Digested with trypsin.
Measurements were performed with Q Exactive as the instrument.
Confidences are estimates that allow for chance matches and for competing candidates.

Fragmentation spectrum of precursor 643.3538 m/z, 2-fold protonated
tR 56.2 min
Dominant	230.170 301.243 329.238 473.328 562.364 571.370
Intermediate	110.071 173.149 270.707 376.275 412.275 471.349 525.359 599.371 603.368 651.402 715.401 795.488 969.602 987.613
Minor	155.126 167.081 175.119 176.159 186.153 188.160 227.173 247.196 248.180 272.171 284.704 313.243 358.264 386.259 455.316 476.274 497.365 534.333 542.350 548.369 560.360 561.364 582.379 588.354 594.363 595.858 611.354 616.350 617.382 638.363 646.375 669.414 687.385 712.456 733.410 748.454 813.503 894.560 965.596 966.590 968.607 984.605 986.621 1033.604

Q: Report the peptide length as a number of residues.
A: Length: 7 residues.

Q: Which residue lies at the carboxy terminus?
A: Lysine, symbol K.

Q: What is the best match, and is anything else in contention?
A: (+229.16)-VM(+15.99)IGS(+79.97)PK(+229.16)
Match confidence: secure, 99%

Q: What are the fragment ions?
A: 376.275 y1, 473.328 y2, 329.238 b1, 476.274 b2, 646.375 b4, 358.264 y1-18, 455.316 y2-18, 542.350 y3-98, 599.371 y4-98, 712.456 y5-98, 412.275 b2-64, 525.359 b3-64, 582.379 b4-64, 715.401 b5-98, 301.243 a1, 561.364 a3, 594.363 precursor-98(2+), 611.354 precursor-64(2+), 230.170 tag ion

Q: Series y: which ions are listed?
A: y1 and y2.

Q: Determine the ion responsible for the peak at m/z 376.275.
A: m/z 376.275 is due to y1, that is, the last residue (K), charge 1+.

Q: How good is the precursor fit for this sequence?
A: That is an error of +0.9 ppm, since the calculated m/z is 643.3532.

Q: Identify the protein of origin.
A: Tensin-3 (TNS3, Q68CZ2), residues 1437 to 1443.